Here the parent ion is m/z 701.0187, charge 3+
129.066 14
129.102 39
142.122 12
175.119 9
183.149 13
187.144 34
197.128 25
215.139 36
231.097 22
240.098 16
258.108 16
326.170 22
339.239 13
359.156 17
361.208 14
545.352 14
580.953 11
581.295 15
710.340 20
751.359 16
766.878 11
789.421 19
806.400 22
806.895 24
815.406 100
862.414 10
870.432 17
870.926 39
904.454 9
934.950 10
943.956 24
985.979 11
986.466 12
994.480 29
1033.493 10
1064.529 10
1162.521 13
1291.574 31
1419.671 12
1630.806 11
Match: ITEQPLKEEEDEDRKNK, probability 0.99
Formula: C87H145N25O35; Precursor mass error: +0.4 ppm; Intensity explained: 79%; Source protein: Ermin (ERMN, Q8TAM6); Residues whose order the peaks leave open: E3-Q4, E12-D13, R14-K17
Fragment assignments:
815.406 → y13^2+
870.926 → y14-17^2+
129.102 → y1-18
215.139 → b2
187.144 → a2
1291.574 → y10
994.480 → y16^2+
197.128 → b2-18
806.895 → y13-17^2+
943.956 → y15^2+
231.097 → TE internal
326.170 → b3-18
806.400 → y13-18^2+
710.340 → y11^2+
789.421 → y6
870.432 → y14-18^2+
359.156 → TEQ internal
258.108 → EQ internal
240.098 → EQ-18 internal
545.352 → y4
339.239 → PLK internal
1419.671 → y11
766.878 → y12^2+
1033.493 → y8
934.950 → y15-18^2+
904.454 → y7

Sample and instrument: The sample originates from Homo sapiens. Recorded for this sample: clinical group: histologically normal; time: adult; material: frontal cortex; extract: basic reversed-phase peptide fractionation; method: basic reversed-phase fractionation, LTQ Orbitrap Elite; fraction: 05. Peptides were generated by digestion with trypsin. Precursors were fragmented using HCD.